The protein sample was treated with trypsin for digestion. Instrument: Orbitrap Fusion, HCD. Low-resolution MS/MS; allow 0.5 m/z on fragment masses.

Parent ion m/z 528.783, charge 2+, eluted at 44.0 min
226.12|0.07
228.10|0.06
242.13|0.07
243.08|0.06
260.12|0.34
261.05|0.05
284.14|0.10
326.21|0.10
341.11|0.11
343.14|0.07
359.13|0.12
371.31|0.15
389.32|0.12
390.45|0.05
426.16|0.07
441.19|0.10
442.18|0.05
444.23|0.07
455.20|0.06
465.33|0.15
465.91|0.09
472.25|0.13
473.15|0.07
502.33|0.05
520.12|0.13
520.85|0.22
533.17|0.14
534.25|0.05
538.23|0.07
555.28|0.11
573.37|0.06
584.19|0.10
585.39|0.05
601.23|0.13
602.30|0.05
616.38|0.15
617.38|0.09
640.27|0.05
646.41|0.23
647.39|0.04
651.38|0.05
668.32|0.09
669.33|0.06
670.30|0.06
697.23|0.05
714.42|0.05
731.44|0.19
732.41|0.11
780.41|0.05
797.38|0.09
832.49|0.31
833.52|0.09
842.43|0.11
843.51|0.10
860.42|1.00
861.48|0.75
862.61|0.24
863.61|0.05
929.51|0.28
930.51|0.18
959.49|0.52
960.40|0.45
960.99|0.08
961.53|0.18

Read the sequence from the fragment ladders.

The precursor, m/z 528.783 with charge state 2+, has neutral mass 1055.551 Da.

y ions in order from the C-terminus, measured from water plus a proton (19.018):
y2 260.12: +241.10 = possibly K/Q + L/I (order not shown)
y3 389.32: +129.20 = E
y4 502.33: +113.01 = L/I
y5 616.38: +114.05 = N
y6 731.44: +115.06 = D
y7 860.42: +128.98 = E
y8 959.49: +99.07 = V
How far from the last y ion to MH+? 97.07 = P

b series (read from the N-terminus; start 1.007, a proton):
b(n) 326.21: +325.20 = a stretch of undetermined residues
b(n) 441.19: +114.98 = D
b(n) 555.28: +114.09 = N
b(n) 668.32: +113.04 = L/I
b(n) 797.38: +129.06 = E
From the final b ion to the whole peptide (MH+ minus water): 241.17 = possibly K/Q + L/I (order not shown)

The steps fix PVEDNLE(241.10 Da), where a mass stands for residues that they leave open. I and L are not distinguished.

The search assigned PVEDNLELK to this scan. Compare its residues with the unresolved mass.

241.10: LK, 241.179 by calculation
The whole peptide comes to 1055.550 Da, against 1055.551 measured.

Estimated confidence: 99%
Annotation:
242.13,y2-H2O
260.12,y2
326.21,b3
371.31,y3-H2O
389.32,y3
441.19,b4
502.33,y4
538.23,b5-NH3
555.28,b5
616.38,y5
651.38,b6-NH3
668.32,b6
714.42,y6-NH3
731.44,y6
732.41,y6 M+1
780.41,b7-NH3
797.38,b7
842.43,y7-H2O
860.42,y7
959.49,y8